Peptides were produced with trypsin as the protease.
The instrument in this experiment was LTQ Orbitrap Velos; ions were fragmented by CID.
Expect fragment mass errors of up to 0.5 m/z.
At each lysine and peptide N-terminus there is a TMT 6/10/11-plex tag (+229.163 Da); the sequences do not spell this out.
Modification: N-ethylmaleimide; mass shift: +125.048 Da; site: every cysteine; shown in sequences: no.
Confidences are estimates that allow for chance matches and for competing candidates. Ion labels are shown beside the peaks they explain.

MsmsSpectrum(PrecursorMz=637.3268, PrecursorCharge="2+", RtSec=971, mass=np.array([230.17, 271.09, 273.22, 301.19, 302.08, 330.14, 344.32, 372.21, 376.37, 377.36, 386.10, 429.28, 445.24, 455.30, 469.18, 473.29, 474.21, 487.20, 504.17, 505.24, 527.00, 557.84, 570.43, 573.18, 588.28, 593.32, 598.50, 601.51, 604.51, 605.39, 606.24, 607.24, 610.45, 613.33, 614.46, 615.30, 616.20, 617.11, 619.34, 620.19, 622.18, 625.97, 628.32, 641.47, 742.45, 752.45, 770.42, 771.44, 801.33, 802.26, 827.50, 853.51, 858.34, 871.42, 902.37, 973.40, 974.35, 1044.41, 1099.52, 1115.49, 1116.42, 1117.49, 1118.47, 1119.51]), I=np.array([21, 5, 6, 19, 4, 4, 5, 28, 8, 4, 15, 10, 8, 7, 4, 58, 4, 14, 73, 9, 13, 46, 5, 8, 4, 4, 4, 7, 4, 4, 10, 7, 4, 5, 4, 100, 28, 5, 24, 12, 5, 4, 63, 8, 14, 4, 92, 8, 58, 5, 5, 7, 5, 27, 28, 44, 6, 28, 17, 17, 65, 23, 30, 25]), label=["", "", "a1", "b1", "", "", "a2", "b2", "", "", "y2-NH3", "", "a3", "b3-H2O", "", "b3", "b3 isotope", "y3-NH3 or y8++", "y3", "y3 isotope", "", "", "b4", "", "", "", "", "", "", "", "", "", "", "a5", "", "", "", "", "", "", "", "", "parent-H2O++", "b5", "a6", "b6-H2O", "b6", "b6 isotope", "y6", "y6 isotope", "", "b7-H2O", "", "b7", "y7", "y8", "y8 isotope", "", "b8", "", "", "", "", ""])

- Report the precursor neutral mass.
  Computed: 1272.639 Da. Method: (m/z − 1.00728) × 2.

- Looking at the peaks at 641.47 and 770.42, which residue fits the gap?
  The peaks are 128.95 apart, matching glutamate (E) with residue mass 129.04.

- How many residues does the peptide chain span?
  The peptide is 9 residues long.

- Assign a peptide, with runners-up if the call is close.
  AATPAETCR
Confidence in the match: confident

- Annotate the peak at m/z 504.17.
  m/z 504.17 is identified as y3, representing the last 3 residues (TCR), charge 1+.

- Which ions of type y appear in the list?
  y3, y6, y7 and y8.

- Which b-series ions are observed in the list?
  b1, b2, b3, b4, b5, b6, b7 and b8.

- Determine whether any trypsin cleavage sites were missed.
  Missed sites: 0.